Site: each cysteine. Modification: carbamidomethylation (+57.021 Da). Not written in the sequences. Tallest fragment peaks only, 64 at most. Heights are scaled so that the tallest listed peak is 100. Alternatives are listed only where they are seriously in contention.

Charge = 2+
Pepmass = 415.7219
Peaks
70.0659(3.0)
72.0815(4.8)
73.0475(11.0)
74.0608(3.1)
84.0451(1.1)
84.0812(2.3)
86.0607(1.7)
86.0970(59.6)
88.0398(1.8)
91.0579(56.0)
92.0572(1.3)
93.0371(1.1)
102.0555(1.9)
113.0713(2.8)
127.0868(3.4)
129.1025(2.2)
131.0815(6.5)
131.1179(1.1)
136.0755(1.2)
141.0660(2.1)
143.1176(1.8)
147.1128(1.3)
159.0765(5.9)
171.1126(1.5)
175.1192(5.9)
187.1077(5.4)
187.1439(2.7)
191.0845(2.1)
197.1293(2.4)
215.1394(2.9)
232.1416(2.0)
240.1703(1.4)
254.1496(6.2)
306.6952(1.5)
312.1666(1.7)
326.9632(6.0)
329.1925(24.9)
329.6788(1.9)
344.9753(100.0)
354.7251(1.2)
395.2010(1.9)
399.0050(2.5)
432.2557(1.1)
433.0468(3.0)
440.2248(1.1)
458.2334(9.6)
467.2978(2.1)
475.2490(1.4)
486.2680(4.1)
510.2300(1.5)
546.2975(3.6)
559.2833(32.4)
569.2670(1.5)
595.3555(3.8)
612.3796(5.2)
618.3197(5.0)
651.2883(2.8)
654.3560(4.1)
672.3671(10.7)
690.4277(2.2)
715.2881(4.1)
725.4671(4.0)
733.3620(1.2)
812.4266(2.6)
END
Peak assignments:
- 86.0970: immonium L/I
- 559.2833: y5
- 329.1925: y3
- 672.3671: y6
- 458.2334: y4
- 131.0815: a2
- 254.1496: b3-H2O
- 159.0765: b2
- 175.1192: y1
- 654.3560: y6-H2O
- 74.0608: immonium T
- 70.0659: immonium P
- 141.0660: b2-H2O
- 232.1416: y2
- 102.0555: immonium E
- 312.1666: y3-NH3
- 84.0451: immonium E-H2O
- 440.2248: y4-H2O
Best candidate: GTLTEPGR
Estimated confidence: very high
Molecular formula: C34H59N11O13 | Bonds covered: 6 of 7 | Protein match: Glutamine--tRNA ligase (glnS, Q9I2U8) | Taxon: Pseudomonas aeruginosa | Order not shown by the fragments: G1-T2

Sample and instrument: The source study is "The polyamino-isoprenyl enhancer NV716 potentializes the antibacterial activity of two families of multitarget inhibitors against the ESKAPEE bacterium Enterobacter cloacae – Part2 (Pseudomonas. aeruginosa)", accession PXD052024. The sample under study is from Pseudomonas aeruginosa BWHPSA046. Recorded for this sample: strain: PAO1; material: total cell lysate; extract: streptavidin enrichment of desthiobiotin-clicked proteins. The proteins underwent trypsin digestion. The instrument was Q Exactive Plus. Where isotope peaks gave a fragment's charge, it was converted to its singly charged m/z.